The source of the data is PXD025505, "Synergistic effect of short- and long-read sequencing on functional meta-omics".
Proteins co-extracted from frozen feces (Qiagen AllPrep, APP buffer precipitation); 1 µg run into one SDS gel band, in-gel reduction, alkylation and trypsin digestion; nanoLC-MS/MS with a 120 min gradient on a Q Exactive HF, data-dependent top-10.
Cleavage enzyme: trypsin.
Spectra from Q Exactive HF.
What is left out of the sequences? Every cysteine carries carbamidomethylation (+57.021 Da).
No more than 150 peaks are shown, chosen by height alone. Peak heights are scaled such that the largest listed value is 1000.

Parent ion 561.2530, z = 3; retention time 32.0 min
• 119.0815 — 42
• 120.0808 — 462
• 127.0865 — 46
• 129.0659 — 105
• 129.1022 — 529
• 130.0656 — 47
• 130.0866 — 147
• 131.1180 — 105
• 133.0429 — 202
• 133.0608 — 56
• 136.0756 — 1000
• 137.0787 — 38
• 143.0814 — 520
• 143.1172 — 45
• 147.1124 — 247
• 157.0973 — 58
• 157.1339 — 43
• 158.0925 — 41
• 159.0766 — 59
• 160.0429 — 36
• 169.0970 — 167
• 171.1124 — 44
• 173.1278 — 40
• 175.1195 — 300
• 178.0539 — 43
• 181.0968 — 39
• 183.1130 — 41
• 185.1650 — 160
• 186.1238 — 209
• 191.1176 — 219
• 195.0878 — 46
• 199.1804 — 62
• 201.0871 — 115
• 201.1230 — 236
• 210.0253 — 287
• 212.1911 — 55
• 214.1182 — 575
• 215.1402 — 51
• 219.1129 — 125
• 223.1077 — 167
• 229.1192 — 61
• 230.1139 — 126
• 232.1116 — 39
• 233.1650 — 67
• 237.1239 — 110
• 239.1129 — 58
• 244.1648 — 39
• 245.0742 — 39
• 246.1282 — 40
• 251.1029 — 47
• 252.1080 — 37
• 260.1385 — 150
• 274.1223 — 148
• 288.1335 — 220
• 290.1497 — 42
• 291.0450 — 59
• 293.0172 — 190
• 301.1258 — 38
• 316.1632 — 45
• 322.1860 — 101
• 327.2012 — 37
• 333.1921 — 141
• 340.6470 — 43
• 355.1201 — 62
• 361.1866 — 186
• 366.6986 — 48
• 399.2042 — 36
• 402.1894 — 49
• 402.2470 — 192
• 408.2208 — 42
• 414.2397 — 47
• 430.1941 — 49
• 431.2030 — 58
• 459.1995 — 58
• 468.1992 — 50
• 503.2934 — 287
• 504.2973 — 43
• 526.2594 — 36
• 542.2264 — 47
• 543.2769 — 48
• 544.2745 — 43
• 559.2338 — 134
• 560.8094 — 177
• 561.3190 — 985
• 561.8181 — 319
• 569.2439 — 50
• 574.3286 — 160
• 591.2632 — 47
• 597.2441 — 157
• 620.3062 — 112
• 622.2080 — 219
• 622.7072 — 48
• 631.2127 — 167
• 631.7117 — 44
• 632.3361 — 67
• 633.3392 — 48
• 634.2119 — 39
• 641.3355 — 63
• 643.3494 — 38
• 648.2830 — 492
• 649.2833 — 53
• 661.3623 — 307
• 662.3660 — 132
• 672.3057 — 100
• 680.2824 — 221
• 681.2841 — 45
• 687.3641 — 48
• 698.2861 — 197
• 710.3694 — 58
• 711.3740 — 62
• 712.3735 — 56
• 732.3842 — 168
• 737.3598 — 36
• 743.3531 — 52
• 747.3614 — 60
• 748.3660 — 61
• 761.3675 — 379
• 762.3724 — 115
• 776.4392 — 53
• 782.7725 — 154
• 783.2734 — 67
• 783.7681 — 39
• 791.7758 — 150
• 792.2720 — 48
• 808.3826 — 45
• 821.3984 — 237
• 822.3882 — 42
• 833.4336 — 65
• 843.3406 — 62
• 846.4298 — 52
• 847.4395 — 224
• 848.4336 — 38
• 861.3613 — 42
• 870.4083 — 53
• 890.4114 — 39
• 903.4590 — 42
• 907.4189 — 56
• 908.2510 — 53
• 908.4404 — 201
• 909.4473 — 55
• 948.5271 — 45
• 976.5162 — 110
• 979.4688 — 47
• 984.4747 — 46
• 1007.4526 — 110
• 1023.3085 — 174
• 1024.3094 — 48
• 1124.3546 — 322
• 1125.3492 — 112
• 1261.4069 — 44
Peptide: HGCLETYCSATGVAR [secure, 99%]
Molecular formula: C68H108N22O24S2
Calculated monoisotopic mass: 1680.7348 Da
Intensity explained: 23%
Cleavages seen: 11 of 14
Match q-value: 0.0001
Order taken from the database: H1-G2, G12-A14
Interpreted peaks:
* 133.0429 = immonium C(cam)
* 136.0756 = immonium Y
* 137.0787 = immonium Y isotope
* 158.0925 = y1-NH3
* 175.1195 = y1
* 195.0878 = b2
* 230.1139 = int(ATG)
* 322.1860 = y7-H2O 2+
* 340.6470 = b6-H2O 2+
* 355.1201 = b3
* 402.1894 = y8-H2O 2+
* 402.2470 = y4
* 468.1992 = b4
* 503.2934 = y5
* 504.2973 = y5 isotope
* 574.3286 = y6
* 597.2441 = b5
* 643.3494 = y7-H2O
* 661.3623 = y7
* 662.3660 = y7 isotope
* 680.2824 = b6-H2O
* 681.2841 = b6-H2O isotope
* 698.2861 = b6
* 821.3984 = y8
* 843.3406 = b7-H2O
* 861.3613 = b7
* 984.4747 = y9